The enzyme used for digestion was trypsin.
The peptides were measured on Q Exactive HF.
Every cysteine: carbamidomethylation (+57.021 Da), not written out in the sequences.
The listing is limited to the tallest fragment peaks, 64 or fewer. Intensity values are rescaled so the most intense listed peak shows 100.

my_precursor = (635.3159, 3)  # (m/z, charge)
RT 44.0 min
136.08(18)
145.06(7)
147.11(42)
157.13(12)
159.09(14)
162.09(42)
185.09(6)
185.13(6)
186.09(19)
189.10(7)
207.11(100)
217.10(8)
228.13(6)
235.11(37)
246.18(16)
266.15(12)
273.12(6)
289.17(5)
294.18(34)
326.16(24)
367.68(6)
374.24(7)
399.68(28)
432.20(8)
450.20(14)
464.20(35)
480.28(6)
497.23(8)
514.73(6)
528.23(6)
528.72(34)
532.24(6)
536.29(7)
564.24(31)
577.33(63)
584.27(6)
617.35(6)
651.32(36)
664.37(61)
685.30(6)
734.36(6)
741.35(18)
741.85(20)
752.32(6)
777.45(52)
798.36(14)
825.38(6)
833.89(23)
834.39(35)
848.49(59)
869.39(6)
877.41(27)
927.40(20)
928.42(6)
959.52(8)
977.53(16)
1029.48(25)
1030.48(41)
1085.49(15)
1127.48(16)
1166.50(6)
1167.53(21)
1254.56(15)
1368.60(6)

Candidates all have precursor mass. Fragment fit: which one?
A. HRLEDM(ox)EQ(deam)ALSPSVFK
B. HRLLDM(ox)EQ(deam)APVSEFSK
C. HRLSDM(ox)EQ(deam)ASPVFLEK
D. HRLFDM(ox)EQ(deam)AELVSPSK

A (HRLEDM(ox)EQ(deam)ALSPSVFK).

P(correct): 0.99
Identified fragments: 147.11 y1+, 157.13 internal-AL-CO, 185.09 internal-SP, 185.13 internal-AL, 289.17 y5++, 294.18 y2+, 326.16 b5++, 399.68 b6++, 464.20 b7++, 480.28 y4+, 528.72 b8++, 536.29 b4+, 564.24 b9++, 577.33 y5+, 651.32 b5+, 664.37 y6+, 734.36 b6-CH4SO+, 777.45 y7+, 798.36 b6+, 848.49 y8+, 927.40 b7+, 959.52 y9-H2O+, 977.53 y9+, 1127.48 b9+